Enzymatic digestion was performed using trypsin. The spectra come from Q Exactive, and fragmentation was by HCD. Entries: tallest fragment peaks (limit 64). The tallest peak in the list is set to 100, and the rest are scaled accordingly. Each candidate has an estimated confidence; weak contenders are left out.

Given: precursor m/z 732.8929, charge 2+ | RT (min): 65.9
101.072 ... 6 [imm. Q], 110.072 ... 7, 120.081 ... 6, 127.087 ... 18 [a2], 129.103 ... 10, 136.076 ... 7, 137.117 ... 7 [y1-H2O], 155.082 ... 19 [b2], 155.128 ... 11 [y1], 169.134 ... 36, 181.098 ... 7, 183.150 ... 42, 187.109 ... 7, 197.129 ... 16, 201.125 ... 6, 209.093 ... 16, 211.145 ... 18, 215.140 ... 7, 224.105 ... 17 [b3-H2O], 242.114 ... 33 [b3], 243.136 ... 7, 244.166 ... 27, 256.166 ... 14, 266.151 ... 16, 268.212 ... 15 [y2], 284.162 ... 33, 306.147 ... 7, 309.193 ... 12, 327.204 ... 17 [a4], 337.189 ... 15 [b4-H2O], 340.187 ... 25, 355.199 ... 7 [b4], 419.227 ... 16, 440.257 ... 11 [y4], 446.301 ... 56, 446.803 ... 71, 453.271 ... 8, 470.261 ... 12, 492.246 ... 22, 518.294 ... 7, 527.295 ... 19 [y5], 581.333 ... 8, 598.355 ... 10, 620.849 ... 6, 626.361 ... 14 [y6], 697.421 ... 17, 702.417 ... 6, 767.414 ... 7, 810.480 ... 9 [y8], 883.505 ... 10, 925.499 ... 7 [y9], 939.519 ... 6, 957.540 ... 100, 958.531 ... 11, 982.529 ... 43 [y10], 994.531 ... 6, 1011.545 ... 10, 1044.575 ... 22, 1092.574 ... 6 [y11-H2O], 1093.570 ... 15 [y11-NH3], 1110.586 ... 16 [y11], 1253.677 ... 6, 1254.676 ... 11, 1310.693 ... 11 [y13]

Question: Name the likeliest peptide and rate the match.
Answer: GPSLQGDLAVSGDIK(+8.01), probability 99%

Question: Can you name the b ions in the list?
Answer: b2, b3 and b4.